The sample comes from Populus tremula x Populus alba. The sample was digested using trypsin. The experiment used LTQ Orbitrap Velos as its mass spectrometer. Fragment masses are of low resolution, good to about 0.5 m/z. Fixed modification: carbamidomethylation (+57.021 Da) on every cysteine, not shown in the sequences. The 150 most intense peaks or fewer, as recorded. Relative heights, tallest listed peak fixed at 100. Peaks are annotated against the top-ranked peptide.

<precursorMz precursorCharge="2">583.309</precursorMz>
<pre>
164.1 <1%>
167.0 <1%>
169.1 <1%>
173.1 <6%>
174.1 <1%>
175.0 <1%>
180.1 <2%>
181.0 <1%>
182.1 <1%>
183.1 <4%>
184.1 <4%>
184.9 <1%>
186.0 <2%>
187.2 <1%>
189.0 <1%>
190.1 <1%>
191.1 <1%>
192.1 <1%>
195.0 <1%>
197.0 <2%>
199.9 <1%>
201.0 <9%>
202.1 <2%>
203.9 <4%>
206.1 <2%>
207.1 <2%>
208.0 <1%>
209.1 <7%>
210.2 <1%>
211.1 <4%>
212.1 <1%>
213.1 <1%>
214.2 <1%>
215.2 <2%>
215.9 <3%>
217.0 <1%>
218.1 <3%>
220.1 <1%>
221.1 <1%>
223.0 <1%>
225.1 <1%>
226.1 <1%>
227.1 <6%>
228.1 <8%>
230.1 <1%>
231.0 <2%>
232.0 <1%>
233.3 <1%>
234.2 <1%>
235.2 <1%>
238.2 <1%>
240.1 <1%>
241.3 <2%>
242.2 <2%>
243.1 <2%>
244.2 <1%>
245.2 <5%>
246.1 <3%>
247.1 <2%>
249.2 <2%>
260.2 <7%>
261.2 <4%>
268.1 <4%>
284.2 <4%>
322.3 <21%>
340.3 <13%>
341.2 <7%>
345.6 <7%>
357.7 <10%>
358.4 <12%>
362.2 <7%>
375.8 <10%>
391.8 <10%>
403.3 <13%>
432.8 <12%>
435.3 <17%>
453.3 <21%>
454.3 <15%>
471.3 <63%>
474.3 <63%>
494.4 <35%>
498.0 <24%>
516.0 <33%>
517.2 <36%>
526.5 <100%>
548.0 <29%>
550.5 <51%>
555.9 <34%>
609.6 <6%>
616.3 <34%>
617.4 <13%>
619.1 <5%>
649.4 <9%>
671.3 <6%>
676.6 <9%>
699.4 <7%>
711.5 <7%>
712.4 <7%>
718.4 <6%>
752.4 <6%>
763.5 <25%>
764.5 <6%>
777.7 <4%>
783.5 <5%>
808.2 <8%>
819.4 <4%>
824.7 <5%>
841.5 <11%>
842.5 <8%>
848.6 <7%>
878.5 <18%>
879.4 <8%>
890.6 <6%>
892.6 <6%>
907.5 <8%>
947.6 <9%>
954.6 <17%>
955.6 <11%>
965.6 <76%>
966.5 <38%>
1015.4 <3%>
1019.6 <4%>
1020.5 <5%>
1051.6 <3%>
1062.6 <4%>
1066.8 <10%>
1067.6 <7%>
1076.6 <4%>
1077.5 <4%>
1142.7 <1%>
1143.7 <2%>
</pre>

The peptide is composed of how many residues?
It has 11 residues.

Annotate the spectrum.
965.6 -> y9, 550.5 -> b5, 966.5 -> y9 13C, 517.2 -> y5, 616.3 -> y6, 763.5 -> y7, 878.5 -> y8, 403.3 -> b4, 617.4 -> y6 13C, 1066.8 -> y10, 201.0 -> b2, 947.6 -> y9-H2O, 649.4 -> b6, 879.4 -> y8 13C, 1067.6 -> y10 13C, 173.1 -> a2, 183.1 -> b2-H2O, 1019.6 -> b10

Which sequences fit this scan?
VTSDFVDAAIK
Confidence in the match: confident, 99%